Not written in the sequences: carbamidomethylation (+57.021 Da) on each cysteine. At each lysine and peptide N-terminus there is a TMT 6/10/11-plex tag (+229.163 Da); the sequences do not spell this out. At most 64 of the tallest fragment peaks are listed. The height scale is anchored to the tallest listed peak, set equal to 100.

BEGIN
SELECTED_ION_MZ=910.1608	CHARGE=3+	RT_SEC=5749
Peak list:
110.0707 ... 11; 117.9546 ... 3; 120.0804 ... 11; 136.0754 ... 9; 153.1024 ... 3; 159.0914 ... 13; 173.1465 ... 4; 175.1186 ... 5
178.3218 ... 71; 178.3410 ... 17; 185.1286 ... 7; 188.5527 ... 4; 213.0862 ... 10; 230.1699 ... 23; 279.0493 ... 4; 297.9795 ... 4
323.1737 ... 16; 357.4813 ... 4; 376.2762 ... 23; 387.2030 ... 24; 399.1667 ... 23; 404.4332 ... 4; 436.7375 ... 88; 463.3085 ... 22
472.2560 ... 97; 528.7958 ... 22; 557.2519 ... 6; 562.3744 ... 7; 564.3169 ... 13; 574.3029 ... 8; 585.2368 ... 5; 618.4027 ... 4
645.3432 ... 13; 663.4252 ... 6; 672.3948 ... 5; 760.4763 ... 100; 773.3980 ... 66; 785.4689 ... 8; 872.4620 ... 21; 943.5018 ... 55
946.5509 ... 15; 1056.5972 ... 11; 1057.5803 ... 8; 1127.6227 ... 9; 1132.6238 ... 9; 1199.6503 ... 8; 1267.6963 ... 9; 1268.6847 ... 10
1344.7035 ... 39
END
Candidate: ASEGAQVALAASVPDWWPTVSK
Probability correct: 0.99
Mods: only the fixed ones; Chemical formula: C119[13C]8H196N28[15N]2O36; Theoretical neutral mass: 2727.4638 Da; Cleavages seen: 15 of 21; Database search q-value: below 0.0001; Source protein: Iron-sulfur cluster assembly factor IBA57, mitochondrial (IBA57, Q5T440); Residues: 335-356; Organism: Homo sapiens
Peak labels: y5 = 760.4763, b6 = 773.3980, b8 = 943.5018, y9 = 1344.7035, y1 = 376.2762, int PDW = 399.1667, whole tag = 230.1699, y2 = 463.3085, b7 = 872.4620, y6 = 946.5509, b5 = 645.3432, W immonium = 159.0914, b9 = 1056.5972, int PD = 213.0862, b12-17 = 1268.6847, b10 = 1127.6227, b12-18 = 1267.6963, y7 = 1132.6238, b4 = 574.3029, y3 = 562.3744, int AL = 185.1286, y4 = 663.4252

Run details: The biological material was derived from Homo sapiens. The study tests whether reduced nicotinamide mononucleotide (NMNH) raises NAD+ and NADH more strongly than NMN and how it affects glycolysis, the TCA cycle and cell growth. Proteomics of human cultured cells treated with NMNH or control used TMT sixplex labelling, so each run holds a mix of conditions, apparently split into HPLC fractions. Experimental condition: material: cultured cells. Protease used: trypsin. Tandem mass spectra were obtained on Orbitrap Fusion Lumos by means of HCD fragmentation.